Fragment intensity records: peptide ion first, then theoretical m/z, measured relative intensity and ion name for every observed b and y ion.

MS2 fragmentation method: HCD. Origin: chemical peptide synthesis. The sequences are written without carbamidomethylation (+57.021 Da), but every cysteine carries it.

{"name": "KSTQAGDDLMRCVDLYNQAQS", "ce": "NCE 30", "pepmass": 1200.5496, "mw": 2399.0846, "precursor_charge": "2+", "peaks": [[234.108,10,"y2"],[305.146,6,"y3"],[433.204,8,"y4"],[516.278,7,"b5"],[547.247,14,"y5"],[573.299,4,"b6"],[688.326,28,"b7"],[710.310,9,"y6"],[789.356,25,"b14^2+"],[823.394,14,"y7"],[845.898,14,"b15^2+"],[916.437,6,"b9"],[927.430,29,"b16^2+"],[984.451,35,"b17^2+"],[1048.480,66,"b18^2+"],[1083.999,83,"b19^2+"],[1148.028,100,"b20^2+"],[1203.579,7,"b11"],[1462.678,5,"b13"],[1577.705,9,"b14"]]}

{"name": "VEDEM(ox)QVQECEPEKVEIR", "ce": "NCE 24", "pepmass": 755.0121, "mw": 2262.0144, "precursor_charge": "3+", "peaks": [[175.119,4,"y1"],[229.118,81,"b2"],[288.203,20,"y2"],[322.708,2,"y5^2+"],[344.145,22,"b3"],[417.246,5,"y3"],[435.756,18,"y7^2+"],[473.188,11,"b4"],[500.277,4,"y8^2+"],[516.314,4,"y4"],[580.292,16,"y9^2+"],[620.223,8,"b5"],[644.409,3,"y5"],[644.814,28,"y10^2+"],[708.843,79,"y11^2+"],[748.282,10,"b6"],[758.377,48,"y12^2+"],[773.452,1,"y6"],[822.406,39,"y13^2+"],[847.350,9,"b7"],[870.504,9,"y7"],[874.361,1,"b14^2+"],[895.924,32,"y14^2+"],[923.895,1,"b15^2+"],[960.445,17,"y15^2+"],[975.409,2,"b8"],[988.417,2,"b16^2+"],[999.547,2,"y8"],[1017.959,100,"y16^2+"],[1082.480,19,"y17^2+"],[1104.451,1,"b9"],[1159.578,2,"y9"],[1264.482,1,"b10"],[1288.620,1,"y10"],[1393.525,1,"b11"],[1416.679,2,"y11"],[1515.747,1,"y12"]]}

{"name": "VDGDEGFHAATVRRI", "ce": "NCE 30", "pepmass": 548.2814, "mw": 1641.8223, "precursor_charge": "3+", "peaks": [[132.102,1,"y1"],[215.103,16,"b2"],[272.124,2,"b3"],[358.232,1,"y6^2+"],[387.151,2,"b4"],[393.751,2,"y7^2+"],[462.280,4,"y8^2+"],[535.815,3,"y9^2+"],[564.325,23,"y10^2+"],[628.847,31,"y11^2+"],[686.360,8,"y12^2+"],[714.871,90,"y13^2+"],[772.384,100,"y14^2+"]]}

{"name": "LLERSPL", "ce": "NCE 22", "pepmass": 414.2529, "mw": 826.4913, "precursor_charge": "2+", "peaks": [[132.102,1,"y1"],[227.175,22,"b2"],[229.155,6,"y2"],[300.179,1,"b5^2+"],[316.187,1,"y3"],[348.706,5,"b6^2+"],[356.218,1,"b3"],[357.711,6,"y6^2+"],[472.288,6,"y4"],[512.319,2,"b4"],[599.351,7,"b5"],[601.330,100,"y5"],[696.404,1,"b6"],[714.414,33,"y6"]]}

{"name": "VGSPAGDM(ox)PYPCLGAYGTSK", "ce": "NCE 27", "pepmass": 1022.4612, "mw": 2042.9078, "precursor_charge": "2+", "peaks": [[147.113,2,"y1"],[234.145,6,"y2"],[244.129,3,"b3"],[335.193,4,"y3"],[341.182,3,"b4"],[392.214,14,"y4"],[412.219,7,"b5"],[469.241,8,"b6"],[555.277,12,"y5"],[584.267,29,"b7"],[683.336,19,"y7"],[730.831,3,"y13^2+"],[731.303,16,"b8"],[796.420,7,"y8"],[816.855,3,"y15^2+"],[900.900,100,"y17^2+"],[944.416,26,"y18^2+"],[956.451,3,"y9"],[991.419,14,"b10"],[1053.503,57,"y10"],[1216.567,5,"y11"],[1313.620,58,"y12"],[1361.586,3,"b13"],[1460.655,8,"y13"],[1489.645,3,"b15"],[1632.703,7,"y15"],[1703.740,2,"y16"]]}

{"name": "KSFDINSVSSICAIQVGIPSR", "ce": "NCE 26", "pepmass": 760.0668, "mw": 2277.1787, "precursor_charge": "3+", "peaks": [[175.119,7,"y1"],[216.134,2,"b2"],[262.151,2,"y2"],[359.204,100,"y3"],[378.722,3,"y7^2+"],[435.264,3,"y8^2+"],[446.232,2,"b8^2+"],[472.288,24,"y4"],[478.230,2,"b4"],[489.748,3,"b9^2+"],[529.309,97,"y5"],[550.798,2,"y10^2+"],[589.806,2,"b11^2+"],[591.314,6,"b5"],[628.378,54,"y6"],[669.822,4,"b12^2+"],[705.340,15,"b13^2+"],[756.436,55,"y7"],[761.882,4,"b14^2+"],[792.389,6,"b7"],[825.911,4,"b15^2+"],[869.520,17,"y8"],[875.446,7,"b16^2+"],[891.457,11,"b8"],[903.956,2,"b17^2+"],[940.557,14,"y9"],[960.498,2,"b18^2+"],[978.489,5,"b9"],[1065.521,8,"b10"],[1100.588,23,"y10"],[1178.605,9,"b11"],[1338.636,2,"b12"],[1409.673,12,"b13"],[1522.757,6,"b14"]]}

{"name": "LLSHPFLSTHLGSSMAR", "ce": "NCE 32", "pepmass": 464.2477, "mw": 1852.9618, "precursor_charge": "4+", "peaks": [[175.119,26,"y1"],[227.175,6,"b2"],[246.156,2,"y2"],[429.716,14,"y8^2+"],[451.266,3,"b4"],[468.575,10,"y13^3+"],[480.240,2,"y9^2+"],[514.261,10,"y14^3+"],[523.756,5,"y10^2+"],[543.272,6,"y15^3+"],[551.261,12,"y5"],[580.298,29,"y11^2+"],[580.966,12,"y16^3+"],[608.282,84,"y6"],[653.832,20,"y12^2+"],[695.388,4,"b6"],[702.359,100,"y13^2+"],[721.366,46,"y7"],[858.425,18,"y8"],[959.473,10,"y9"],[1046.505,16,"y10"],[1159.589,7,"y11"]]}

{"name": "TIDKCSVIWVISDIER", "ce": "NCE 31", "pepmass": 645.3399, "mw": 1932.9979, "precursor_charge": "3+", "peaks": [[175.119,15,"y1"],[215.139,12,"b2"],[304.162,3,"y2"],[330.166,3,"b3"],[366.698,1,"y6^2+"],[402.700,2,"b7^2+"],[417.246,25,"y3"],[458.261,3,"b4"],[459.242,3,"b8^2+"],[509.272,2,"y8^2+"],[532.273,18,"y4"],[552.281,13,"b9^2+"],[601.816,4,"b10^2+"],[618.292,4,"b5"],[619.305,78,"y5"],[705.324,6,"b6"],[732.389,100,"y6"],[759.387,1,"b13^2+"],[804.392,24,"b7"],[831.457,47,"y7"],[860.440,2,"y14^2+"],[880.450,2,"b15^2+"],[917.476,34,"b8"],[1017.536,28,"y8"],[1103.555,11,"b9"],[1130.620,4,"y9"],[1202.624,4,"b10"]]}

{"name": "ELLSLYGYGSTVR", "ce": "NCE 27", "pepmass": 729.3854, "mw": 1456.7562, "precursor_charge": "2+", "peaks": [[175.119,7,"y1"],[243.134,48,"b2"],[356.218,13,"b3"],[443.250,12,"b4"],[451.722,3,"y8^2+"],[462.267,5,"y4"],[519.289,22,"y5"],[556.334,6,"b5"],[682.352,14,"y6"],[739.373,73,"y7"],[902.437,100,"y8"],[1015.521,23,"y9"],[1102.553,43,"y10"],[1215.637,17,"y11"]]}